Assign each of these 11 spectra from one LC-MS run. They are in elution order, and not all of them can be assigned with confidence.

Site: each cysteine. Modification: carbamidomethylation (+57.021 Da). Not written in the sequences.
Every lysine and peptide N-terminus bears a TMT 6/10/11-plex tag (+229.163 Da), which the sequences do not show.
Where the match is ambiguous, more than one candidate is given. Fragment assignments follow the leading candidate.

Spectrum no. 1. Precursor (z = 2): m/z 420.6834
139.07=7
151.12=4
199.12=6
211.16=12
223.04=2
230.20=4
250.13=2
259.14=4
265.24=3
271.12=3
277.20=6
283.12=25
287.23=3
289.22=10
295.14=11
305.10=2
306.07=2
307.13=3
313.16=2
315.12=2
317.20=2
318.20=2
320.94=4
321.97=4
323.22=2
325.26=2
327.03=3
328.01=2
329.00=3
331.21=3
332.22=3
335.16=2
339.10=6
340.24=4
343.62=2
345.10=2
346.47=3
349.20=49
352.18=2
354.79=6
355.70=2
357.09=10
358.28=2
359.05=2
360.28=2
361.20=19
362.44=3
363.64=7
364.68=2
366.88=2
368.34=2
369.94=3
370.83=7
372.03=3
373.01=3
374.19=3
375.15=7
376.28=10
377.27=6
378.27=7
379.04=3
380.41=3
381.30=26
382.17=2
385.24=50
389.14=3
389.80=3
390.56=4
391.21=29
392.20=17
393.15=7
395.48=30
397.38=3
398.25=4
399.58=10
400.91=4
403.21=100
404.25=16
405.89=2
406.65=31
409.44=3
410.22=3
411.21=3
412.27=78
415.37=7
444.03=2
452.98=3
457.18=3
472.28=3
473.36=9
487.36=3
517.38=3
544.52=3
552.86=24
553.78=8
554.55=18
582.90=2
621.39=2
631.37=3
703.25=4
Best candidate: no peptide assigned

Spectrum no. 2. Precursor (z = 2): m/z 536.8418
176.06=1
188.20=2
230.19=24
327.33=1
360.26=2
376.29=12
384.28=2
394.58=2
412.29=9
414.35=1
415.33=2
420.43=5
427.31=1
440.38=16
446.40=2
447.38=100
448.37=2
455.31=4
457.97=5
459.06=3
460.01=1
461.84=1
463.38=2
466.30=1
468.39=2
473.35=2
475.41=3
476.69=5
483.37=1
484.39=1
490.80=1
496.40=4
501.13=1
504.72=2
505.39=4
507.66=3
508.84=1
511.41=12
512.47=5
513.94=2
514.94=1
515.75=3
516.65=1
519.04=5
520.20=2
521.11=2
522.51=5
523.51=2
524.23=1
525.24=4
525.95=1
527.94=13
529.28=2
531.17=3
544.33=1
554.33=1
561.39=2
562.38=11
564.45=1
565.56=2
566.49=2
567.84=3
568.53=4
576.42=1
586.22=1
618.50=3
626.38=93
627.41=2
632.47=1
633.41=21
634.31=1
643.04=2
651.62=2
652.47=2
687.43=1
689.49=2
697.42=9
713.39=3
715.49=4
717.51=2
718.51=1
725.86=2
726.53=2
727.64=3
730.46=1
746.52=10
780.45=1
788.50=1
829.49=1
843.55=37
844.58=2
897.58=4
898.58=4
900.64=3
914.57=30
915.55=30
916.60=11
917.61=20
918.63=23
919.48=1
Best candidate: unknown

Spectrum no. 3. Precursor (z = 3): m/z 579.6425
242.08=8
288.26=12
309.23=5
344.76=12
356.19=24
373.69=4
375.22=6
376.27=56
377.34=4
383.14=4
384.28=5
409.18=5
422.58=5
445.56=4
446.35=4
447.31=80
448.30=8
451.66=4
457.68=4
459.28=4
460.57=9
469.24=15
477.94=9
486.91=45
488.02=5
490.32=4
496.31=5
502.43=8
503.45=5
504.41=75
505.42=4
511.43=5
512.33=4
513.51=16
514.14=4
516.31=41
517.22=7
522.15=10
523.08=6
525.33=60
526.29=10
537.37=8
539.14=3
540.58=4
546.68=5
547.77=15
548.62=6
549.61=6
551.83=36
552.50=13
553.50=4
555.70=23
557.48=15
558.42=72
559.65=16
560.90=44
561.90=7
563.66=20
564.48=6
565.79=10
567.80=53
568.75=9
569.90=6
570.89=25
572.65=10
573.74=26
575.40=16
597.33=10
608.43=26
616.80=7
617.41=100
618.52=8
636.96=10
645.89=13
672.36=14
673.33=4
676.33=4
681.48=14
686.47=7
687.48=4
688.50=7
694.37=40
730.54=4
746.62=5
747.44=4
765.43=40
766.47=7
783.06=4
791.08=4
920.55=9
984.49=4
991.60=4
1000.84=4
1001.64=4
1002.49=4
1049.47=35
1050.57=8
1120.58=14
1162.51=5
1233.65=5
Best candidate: none found

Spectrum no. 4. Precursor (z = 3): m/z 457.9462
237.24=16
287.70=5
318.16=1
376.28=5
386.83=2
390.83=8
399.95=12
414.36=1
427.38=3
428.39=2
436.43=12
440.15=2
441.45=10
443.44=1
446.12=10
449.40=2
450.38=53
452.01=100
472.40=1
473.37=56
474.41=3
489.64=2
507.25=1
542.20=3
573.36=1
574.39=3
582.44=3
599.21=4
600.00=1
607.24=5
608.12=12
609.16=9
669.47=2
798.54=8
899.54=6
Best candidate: no confident match

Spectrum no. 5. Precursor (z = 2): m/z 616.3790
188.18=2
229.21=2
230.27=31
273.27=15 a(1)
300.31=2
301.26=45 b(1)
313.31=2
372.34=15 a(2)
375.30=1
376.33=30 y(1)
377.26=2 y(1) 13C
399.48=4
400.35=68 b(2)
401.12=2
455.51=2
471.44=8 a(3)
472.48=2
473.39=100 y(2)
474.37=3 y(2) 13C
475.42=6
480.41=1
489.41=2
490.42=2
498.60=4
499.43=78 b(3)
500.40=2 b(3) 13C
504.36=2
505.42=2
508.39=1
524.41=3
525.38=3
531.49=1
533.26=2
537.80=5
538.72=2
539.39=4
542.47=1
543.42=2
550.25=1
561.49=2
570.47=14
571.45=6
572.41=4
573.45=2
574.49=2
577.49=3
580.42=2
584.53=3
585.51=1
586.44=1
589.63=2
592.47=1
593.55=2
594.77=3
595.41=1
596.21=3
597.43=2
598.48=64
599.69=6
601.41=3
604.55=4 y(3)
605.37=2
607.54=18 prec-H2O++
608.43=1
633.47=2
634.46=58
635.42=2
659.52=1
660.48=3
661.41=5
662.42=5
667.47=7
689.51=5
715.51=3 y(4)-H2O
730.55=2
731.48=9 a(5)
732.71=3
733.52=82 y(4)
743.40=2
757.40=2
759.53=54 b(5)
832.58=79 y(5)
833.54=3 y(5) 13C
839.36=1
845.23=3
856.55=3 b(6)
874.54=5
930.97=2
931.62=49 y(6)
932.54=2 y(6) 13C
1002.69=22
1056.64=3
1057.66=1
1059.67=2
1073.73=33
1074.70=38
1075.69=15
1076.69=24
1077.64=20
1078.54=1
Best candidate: AVVEMPK - outside chance, 35% / AVEVMPK - outside chance, 5%
These differ by one swap of neighbours.

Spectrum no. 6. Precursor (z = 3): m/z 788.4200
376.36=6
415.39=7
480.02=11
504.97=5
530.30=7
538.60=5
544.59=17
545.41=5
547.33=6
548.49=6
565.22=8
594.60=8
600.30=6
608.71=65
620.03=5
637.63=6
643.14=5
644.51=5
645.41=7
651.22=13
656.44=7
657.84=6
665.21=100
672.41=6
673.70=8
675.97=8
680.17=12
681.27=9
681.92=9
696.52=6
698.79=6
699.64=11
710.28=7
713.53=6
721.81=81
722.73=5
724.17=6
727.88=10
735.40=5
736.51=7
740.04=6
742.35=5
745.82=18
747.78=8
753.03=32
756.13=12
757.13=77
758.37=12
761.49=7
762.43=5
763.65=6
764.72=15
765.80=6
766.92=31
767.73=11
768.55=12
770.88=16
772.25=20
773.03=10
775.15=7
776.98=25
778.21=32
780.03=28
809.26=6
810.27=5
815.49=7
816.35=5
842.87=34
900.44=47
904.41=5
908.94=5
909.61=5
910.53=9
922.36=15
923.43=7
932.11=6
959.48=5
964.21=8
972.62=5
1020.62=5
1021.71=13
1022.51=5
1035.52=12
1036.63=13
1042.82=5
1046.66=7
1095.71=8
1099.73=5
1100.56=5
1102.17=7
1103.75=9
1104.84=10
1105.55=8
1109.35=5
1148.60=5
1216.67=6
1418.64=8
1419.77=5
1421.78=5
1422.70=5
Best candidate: no confident match

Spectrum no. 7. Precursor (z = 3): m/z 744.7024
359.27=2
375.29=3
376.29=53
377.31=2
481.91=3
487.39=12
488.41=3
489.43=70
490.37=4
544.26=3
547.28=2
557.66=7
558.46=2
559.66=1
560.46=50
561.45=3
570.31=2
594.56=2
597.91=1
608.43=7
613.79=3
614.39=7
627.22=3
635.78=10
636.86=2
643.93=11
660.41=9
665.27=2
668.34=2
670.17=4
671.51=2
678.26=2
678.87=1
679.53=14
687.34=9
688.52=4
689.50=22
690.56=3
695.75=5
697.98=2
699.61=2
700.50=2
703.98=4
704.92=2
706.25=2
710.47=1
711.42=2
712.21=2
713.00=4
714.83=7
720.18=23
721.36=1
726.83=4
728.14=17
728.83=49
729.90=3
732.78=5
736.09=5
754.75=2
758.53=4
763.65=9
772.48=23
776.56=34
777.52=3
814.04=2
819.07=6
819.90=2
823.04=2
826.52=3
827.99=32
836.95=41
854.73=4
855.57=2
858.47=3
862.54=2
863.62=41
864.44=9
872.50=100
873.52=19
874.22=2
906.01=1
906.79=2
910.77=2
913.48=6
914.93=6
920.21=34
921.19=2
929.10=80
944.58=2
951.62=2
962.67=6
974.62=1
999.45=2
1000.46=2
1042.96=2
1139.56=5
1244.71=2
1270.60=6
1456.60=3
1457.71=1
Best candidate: none found

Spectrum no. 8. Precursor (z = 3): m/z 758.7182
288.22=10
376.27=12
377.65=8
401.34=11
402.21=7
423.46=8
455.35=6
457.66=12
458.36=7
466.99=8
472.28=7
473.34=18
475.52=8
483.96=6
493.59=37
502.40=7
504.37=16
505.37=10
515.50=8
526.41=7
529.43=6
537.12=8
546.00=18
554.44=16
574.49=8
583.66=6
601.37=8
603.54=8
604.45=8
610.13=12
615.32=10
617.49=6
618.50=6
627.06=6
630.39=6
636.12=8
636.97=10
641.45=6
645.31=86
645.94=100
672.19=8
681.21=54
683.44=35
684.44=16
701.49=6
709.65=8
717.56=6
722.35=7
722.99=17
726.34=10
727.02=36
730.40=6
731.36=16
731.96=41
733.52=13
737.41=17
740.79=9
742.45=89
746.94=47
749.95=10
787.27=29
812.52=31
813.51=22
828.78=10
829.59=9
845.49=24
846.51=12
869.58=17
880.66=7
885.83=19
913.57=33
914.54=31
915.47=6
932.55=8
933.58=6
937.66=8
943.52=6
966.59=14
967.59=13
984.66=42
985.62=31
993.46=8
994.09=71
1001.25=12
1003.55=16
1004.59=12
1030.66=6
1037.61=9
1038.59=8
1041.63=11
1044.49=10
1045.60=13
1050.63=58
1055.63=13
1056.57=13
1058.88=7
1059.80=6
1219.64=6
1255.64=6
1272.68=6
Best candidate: no peptide assigned

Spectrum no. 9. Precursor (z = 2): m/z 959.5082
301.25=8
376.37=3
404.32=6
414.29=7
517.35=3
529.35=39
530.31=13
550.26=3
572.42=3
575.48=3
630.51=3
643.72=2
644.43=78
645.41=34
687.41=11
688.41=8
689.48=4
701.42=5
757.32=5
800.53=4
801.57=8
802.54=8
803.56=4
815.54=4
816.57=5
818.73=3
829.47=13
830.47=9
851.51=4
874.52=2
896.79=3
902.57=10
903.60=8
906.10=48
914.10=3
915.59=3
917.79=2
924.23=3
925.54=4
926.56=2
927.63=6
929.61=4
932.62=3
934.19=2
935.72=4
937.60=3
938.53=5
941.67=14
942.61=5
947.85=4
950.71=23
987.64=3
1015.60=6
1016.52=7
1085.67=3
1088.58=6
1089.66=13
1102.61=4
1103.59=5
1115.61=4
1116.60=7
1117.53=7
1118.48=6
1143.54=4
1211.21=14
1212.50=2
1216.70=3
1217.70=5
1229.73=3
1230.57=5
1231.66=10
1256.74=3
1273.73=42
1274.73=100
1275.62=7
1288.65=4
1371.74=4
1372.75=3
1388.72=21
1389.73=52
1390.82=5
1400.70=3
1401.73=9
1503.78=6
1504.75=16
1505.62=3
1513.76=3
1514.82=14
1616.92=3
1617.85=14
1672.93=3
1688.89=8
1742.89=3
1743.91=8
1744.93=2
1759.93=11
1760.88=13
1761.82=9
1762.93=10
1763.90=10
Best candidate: no confident match

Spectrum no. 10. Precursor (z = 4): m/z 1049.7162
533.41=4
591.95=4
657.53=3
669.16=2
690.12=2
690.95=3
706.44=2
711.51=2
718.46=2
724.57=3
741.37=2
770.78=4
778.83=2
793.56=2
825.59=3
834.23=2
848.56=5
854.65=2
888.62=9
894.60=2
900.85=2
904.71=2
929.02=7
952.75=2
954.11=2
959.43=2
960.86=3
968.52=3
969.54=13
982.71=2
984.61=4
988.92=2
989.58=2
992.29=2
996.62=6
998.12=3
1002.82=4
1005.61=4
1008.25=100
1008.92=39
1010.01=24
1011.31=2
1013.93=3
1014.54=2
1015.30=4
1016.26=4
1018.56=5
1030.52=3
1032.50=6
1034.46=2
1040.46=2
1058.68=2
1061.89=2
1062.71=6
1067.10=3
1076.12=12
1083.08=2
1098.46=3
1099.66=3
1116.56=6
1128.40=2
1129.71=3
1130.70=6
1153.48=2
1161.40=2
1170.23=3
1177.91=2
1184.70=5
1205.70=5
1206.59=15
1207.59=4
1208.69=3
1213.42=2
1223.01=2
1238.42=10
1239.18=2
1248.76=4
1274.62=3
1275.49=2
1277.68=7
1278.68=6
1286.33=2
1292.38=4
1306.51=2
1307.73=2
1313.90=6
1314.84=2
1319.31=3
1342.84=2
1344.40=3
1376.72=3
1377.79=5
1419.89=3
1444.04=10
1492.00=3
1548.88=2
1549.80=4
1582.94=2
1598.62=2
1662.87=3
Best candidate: unidentified

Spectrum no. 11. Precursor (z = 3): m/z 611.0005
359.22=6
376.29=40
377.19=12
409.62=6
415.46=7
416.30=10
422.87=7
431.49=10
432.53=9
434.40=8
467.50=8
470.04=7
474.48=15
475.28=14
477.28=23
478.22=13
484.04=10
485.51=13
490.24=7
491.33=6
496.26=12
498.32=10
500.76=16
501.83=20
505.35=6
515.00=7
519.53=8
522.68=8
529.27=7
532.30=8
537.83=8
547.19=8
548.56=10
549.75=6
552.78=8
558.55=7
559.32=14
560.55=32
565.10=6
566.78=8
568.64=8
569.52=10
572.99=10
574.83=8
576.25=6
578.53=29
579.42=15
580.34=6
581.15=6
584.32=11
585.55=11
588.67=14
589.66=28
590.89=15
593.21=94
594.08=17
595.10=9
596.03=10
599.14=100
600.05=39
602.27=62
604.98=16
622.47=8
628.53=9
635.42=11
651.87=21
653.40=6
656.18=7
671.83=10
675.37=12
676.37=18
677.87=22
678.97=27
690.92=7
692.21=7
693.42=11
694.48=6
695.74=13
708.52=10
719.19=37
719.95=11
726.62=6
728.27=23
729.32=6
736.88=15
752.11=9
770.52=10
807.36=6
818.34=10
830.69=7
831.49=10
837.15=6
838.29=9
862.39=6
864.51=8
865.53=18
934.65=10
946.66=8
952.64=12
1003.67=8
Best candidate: unidentified

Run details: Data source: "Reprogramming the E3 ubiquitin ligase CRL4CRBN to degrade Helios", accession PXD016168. Organism of origin: Homo sapiens. Digestion enzyme: trypsin. These are CID spectra acquired on Orbitrap Fusion Lumos. Low-resolution MS/MS; allow 0.5 m/z on fragment masses.